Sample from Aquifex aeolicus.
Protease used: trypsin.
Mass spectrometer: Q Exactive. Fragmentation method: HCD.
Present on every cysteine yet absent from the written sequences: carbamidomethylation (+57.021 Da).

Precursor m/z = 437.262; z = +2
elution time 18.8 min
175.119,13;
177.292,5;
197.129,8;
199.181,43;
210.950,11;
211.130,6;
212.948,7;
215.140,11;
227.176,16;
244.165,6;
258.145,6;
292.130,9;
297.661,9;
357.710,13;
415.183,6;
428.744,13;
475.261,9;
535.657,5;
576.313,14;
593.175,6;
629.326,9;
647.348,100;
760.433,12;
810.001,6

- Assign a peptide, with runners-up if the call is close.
  1. IIATATQR (0.99)

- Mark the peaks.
  175.119 -> y1+; 199.181 -> a2+; 227.176 -> b2+; 428.744 -> parent-NH3++; 475.261 -> y4+; 576.313 -> y5+; 647.348 -> y6+; 760.433 -> y7+

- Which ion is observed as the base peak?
  Peak m/z 647.348 -> y6+: the last 6 residues (ATATQR), charge 1+.